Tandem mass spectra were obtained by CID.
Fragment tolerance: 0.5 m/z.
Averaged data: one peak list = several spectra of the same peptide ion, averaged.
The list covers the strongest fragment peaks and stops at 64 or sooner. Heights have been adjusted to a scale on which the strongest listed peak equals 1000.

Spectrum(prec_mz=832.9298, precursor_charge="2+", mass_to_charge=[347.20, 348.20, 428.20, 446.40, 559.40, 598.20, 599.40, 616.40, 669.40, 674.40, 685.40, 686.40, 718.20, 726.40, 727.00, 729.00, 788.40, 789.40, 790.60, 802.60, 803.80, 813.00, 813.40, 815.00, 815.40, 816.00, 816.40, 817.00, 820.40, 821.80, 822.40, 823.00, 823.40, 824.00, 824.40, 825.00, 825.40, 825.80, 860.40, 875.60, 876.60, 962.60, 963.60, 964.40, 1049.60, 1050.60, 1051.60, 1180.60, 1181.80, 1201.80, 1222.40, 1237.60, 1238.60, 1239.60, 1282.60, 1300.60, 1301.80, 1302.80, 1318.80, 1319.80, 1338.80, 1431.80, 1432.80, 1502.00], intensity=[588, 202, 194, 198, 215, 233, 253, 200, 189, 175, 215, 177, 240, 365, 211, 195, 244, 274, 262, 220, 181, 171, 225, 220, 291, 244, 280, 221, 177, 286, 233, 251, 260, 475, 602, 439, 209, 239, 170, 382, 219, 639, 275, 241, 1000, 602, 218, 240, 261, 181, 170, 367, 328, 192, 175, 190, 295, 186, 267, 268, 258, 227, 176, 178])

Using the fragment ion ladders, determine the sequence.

Precursor neutral mass is 1663.845 Da (m/z 832.9298, charge state 2+).

Series: y; read from: C-terminus; start: water plus a proton (19.018):
y? 347.20: +328.18 = an unresolved gap
y? 446.40: +99.20 = V
y? 559.40: +113.00 = L/I
y? 674.40: +115.00 = D
y? 788.40: +114.00 = N
y? 875.60: +87.20 = S
y? 962.60: +87.00 = S
y? 1049.60: +87.00 = S
y? 1180.60: +131.00 = M
y? 1237.60: +57.00 = G
y? 1338.80: +101.20 = T
The last y ion falls 326.05 short of MH+, which corresponds to perhaps Y + Y

Reading from the N-terminal end, the b series starts at a proton (1.007):
b? 428.20: +427.19 = an unresolved gap
b? 616.40: +188.20 = possibly G + M, or S + T (order not shown)
b? 1318.80: +702.40 = an unresolved gap
b? 1431.80: +113.00 = L/I
What is left from the last b ion to MH+ less water: 215.04 = possibly K/Q + S, or N + T (order not shown)

What the steps support is (326.05 Da)TGMSSSNDLVL(215.04 Da); they leave the rest open. Each L may be isoleucine.

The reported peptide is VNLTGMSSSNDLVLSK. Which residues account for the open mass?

326.05: VNL, 326.195 by calculation
215.04: SK, 215.127 by calculation
Whole peptide: calculated 1663.845 Da, measured 1663.845.

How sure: 0.99
Peak identities: y3 = 347.20; y4 = 446.40; y5 = 559.40; y6 = 674.40; y7 = 788.40; y8 = 875.60; y9 = 962.60; y10 = 1049.60; y11 = 1180.60; y12 = 1237.60; y13 = 1338.80; y14^2 = 726.40; b4 = 428.20; b6 = 616.40; b13 = 1318.80; b14 = 1431.80; b6-NH3 = 599.40; b7-H2O = 685.40; b9-NH3 = 860.40; b13-H2O = 1300.60; precursor-H2O^2 = 824.40; y8 13C = 876.60; y9 13C = 963.60; y10 13C = 1050.60; y12 13C = 1238.60; b13 13C = 1319.80; b14 13C = 1432.80